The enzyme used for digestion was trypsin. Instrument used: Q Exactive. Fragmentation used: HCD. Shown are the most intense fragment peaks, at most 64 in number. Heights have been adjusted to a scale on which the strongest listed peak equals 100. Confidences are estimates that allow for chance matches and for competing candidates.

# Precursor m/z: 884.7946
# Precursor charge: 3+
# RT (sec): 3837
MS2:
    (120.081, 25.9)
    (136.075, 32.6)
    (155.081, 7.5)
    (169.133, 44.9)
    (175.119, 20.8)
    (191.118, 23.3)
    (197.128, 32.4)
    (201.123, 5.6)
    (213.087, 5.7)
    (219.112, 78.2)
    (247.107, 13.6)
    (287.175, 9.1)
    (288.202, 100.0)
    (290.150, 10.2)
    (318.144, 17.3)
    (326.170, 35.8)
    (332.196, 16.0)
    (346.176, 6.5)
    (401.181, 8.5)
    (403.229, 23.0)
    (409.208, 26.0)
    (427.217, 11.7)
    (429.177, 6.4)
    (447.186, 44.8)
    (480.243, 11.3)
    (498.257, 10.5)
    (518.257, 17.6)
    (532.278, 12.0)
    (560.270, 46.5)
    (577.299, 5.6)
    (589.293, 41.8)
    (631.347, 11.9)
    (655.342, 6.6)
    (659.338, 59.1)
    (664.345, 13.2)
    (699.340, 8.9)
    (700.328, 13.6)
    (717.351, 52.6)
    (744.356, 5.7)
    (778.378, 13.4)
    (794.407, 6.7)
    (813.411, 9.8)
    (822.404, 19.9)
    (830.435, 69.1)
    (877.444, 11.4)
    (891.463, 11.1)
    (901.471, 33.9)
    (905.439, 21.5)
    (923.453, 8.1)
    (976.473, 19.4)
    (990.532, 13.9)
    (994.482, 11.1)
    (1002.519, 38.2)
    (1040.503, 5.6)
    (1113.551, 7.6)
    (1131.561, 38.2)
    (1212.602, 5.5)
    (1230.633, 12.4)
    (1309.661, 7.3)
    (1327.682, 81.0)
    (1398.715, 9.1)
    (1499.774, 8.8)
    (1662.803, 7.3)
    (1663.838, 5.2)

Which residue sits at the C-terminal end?
Arginine (R).

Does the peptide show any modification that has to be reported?
No, nothing to report.

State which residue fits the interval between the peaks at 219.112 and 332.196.
The spacing comes out at 113.084. That corresponds to leucine or isoleucine (L/I), residue mass 113.084.

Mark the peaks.
y1 = 175.12, y2 = 288.20, y3 = 403.23, y4 = 518.26, y5 = 589.29, y6 = 717.35, y7 = 830.44, y8 = 901.47, y9 = 1002.52, y10 = 1131.56, y11 = 1230.63, y12 = 1327.68, y12 2+ = 664.35, y13 = 1398.72, y14 = 1499.77, b2 = 219.11, b3 = 332.20, b7 = 778.38, b8 = 891.46, b9 = 990.53, y6-H2O = 699.34, y6-NH3 = 700.33, y7-NH3 = 813.41, y10-H2O = 1113.55, y12-H2O = 1309.66, y12-H2O 2+ = 655.34, a2 = 191.12, internal PG = 155.08, internal PV-CO = 169.13, internal PV = 197.13, internal PGY = 318.14, internal PVE = 326.17, internal PVET = 427.22, internal PGYE = 447.19, internal PVETA = 498.26, internal PGYEL = 560.27, internal PGYELV = 659.34, immonium F = 120.08, immonium Y = 136.08

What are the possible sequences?
1. FAIPGYELVYTAPVETALQADDLR (prob. 0.99)

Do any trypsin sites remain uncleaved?
Missed sites: 0.